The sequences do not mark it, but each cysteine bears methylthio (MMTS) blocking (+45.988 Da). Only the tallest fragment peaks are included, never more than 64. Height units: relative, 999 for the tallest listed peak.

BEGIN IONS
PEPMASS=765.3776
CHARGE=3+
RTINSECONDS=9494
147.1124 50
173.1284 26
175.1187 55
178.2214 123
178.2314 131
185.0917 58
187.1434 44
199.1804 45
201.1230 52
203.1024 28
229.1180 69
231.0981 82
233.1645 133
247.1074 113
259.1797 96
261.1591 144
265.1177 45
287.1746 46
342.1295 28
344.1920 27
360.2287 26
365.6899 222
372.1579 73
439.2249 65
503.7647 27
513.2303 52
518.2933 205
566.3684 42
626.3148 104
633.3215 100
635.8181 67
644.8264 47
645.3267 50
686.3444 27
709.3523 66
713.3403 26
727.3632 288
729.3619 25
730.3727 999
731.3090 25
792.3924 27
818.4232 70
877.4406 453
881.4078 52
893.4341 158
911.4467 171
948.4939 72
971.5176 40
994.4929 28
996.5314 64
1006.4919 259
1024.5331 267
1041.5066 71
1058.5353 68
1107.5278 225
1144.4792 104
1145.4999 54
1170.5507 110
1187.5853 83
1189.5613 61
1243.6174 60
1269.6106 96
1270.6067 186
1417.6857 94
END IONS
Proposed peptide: LLCHLTPSIYTEFPDETLR
Est. probability: 99%
Theoretical neutral mass: 2293.1123 Da
Share of listed intensity explained: 71%
Source protein: Integrator complex subunit 3 (Ints3, Q7TPD0)
Position in protein: 736-754
Neutral mass: 2293.111 Da
Peak annotations: y6 (730.3727), y7 (877.4406), b6 (727.3632), b9 (1024.5331), y8 (1006.4919), y9 (1107.5278), y6^2 (365.6899), y4 (518.2933), y10 (1270.6067), b8 (911.4467), b8-H2O (893.4341), internal-YT-H2O (247.1074), b5 (626.3148), y5 (633.3215), b12 (1417.6857), b10 (1187.5853), internal-TE (231.0981), b11-H2O^2 (635.8181), b12^2 (709.3523), y7^2 (439.2249), a9 (996.5314), internal-PS (185.0917), y1 (175.1187), b4 (513.2303), internal-SI (201.1230), b11^2 13C (645.3267), b11^2 (644.8264), a2 (199.1804), internal-YT (265.1177), internal-PDE (342.1295), internal-TE-CO (203.1024), b9-H2O^2 (503.7647), y6-NH3 (713.3403), internal-SI-CO (173.1284)

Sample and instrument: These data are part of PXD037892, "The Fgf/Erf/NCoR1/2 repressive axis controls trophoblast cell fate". Organism of origin: Mus musculus. Experimental condition: strain: TSGFP trophoblast stem cell line; material: trophoblast stem cells; genotype: Tbl1x-3xFlag overexpression; treatment: PD0325901; dose: 3 µM; extract: anti-FLAG co-immunoprecipitation of nuclear extract, on-bead digest; method: Orbitrap Fusion Lumos. Proteins were proteolysed with trypsin. Method used for fragmentation: HCD.